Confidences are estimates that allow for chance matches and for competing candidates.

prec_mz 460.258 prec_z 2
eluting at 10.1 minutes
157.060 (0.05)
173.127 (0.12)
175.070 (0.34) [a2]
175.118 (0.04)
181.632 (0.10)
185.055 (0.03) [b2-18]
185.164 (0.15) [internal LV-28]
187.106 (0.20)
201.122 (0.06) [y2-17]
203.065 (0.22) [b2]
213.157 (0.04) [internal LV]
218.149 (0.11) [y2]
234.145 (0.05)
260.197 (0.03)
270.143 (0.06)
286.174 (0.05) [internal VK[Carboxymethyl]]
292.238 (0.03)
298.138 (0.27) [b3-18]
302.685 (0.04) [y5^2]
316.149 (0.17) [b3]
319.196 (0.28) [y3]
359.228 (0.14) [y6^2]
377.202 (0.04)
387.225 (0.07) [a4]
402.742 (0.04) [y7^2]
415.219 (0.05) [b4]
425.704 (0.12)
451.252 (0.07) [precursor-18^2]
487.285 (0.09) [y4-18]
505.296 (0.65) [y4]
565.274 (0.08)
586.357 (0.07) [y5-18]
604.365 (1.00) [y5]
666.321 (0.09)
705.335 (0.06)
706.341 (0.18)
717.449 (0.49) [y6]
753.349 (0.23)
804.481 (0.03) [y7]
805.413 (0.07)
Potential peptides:
  DSLVK[Carboxymethyl]TAK | medium
Precursor neutral mass: 918.501 Da

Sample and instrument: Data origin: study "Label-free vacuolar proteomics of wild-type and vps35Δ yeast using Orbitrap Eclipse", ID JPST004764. Sample species: Saccharomyces cerevisiae. Sample conditions: strain: BY4741; material: isolated vacuoles; genotype: vps35 deletion; time: stationary phase. The peptides result from digestion with trypsin. Instrument used: Orbitrap Eclipse. Fragmentation used: HCD.